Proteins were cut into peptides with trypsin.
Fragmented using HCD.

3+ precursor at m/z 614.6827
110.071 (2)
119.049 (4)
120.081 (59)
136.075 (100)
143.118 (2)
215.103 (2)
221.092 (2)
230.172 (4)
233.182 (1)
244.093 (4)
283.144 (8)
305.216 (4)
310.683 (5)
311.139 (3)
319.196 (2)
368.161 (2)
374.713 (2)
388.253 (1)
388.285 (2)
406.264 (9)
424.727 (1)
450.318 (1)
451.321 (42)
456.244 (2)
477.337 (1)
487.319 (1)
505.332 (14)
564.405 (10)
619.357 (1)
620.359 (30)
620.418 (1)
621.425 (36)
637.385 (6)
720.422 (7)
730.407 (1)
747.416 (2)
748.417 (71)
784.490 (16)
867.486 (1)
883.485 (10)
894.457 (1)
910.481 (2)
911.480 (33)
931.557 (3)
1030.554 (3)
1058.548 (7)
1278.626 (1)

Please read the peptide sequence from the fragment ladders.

From precursor m/z 614.6827 and charge 3+, the neutral mass comes to 1841.026 Da.

y ions: C-terminus first, starting mass water plus a proton (19.018):
y1 451.321: +432.303 = K(+304.21)
y2 564.405: +113.084 = L/I
y3 621.425: +57.020 = G
y4 784.490: +163.065 = Y
y5 931.557: +147.067 = F
From the final y ion to the whole peptide (MH+): 910.48 = a gap, not read here

b series, N-terminal end first, starting from the mass of a proton (1.007):
b1 406.264: +405.257 = T with the terminal +304.21
b2 505.332: +99.068 = V
b3 620.359: +115.027 = D
b4 748.417: +128.058 = Q
b5 911.480: +163.063 = Y
b6 1058.548: +147.068 = F
b8 1278.626: +220.078 = a gap that fits G + Y (order open)
The last b ion falls 545.40 short of MH+ minus water, which corresponds to a gap that fits K(+304.21) + L/I (order open)

Match = [TMTpro]-TVDQYFYGIK[TMTpro], mass (calc.) = 1841.022 Da. Caveat: nothing in these steps tells L from I.

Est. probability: 0.99
What each peak is:
- immonium F, 120.081
- immonium Y, 136.075
- internal VD, 215.103
- internal YG, 221.092
- internal DQ, 244.093
- internal YF-28, 283.144
- cleaved tag, 305.216
- internal YF, 311.139
- internal FYG, 368.161
- b1, 406.264
- y1, 451.321
- a2, 477.337
- b2-18, 487.319
- b2, 505.332
- y2, 564.405
- b3, 620.359
- y3, 621.425
- a4, 720.422
- b4-18, 730.407
- b4, 748.417
- y4, 784.490
- a5, 883.485
- b5-17, 894.457
- b5, 911.480
- y5, 931.557
- a6, 1030.554
- b6, 1058.548
- b8, 1278.626